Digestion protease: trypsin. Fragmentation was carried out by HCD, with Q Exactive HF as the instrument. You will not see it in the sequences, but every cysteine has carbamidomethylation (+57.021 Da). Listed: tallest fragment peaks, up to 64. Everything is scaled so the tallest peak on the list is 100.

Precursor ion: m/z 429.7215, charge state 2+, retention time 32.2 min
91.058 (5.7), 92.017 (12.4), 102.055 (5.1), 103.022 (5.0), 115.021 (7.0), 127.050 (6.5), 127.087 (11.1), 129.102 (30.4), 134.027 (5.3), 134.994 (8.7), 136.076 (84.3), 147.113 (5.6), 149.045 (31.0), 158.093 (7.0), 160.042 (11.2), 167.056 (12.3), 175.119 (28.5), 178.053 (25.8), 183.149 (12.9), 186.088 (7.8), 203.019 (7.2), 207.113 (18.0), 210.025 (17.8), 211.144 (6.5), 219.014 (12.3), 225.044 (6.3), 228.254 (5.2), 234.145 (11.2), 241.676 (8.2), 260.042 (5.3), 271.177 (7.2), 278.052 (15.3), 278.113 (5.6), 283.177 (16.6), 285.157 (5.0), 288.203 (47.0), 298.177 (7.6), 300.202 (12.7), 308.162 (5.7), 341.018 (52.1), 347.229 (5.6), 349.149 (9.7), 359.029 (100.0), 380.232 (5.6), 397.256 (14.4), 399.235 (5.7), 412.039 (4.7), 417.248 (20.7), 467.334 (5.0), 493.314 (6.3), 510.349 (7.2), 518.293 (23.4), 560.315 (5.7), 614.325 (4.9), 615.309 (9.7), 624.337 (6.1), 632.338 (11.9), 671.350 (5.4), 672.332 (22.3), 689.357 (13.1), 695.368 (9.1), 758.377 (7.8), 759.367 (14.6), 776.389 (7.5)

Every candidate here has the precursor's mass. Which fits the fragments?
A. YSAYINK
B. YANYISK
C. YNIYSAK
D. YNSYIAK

YANYISK, labeled B.

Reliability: very high, 99%
Ion assignments: y1-H2O 129.102, Imm-Y 136.076, y1 147.113, a2 207.113, y2 234.145, y3 347.229, b3 349.149, y5 624.337, y6 695.368